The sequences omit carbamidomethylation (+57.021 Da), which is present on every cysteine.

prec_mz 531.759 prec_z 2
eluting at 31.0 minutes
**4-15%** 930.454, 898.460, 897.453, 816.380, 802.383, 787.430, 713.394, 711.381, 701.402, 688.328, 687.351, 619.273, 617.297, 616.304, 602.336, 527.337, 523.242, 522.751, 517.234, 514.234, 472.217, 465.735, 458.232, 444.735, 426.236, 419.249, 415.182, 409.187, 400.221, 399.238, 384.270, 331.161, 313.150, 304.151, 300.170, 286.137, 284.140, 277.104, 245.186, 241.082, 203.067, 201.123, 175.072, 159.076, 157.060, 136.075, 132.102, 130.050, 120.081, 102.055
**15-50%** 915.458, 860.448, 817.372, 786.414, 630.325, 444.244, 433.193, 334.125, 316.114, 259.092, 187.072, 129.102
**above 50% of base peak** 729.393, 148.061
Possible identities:
1. SDKIWVGEE: 99%
Calculated mass: 1061.5029 Da
Explained intensity: 72%
Bonds covered: 7 of 8
Measured neutral mass: 1061.503 Da
Interpreted peaks: 148.061 (y1), 277.104 (y2), 334.125 (y3), 433.193 (y4), 619.273 (y5), 860.448 (y7), 203.067 (b2), 331.161 (b3), 444.244 (b4), 630.325 (b5), 729.393 (b6), 786.414 (b7), 915.458 (b8), 458.232 (b8^2), 130.050 (y1-H2O), 259.092 (y2-H2O), 316.114 (y3-H2O), 415.182 (y4-H2O), 313.150 (b3-H2O), 426.236 (b4-H2O), 711.381 (b6-H2O), 897.453 (b8-H2O), 175.072 (a2), 701.402 (a6), 522.751 (prec-H2O^2), 523.242 (prec-NH3^2), 159.076 (int(GE-CO)), 187.072 (int(GE)), 286.137 (int(VGE)), 300.170 (int(IW)), 399.238 (int(IWV)), 472.217 (int(WVGE)), 527.337 (int(KIWV)), 102.055 (Imm-E)

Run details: Sample details: run type: standard. Precursor fragmentation: HCD. Sample: chemically synthesised peptides.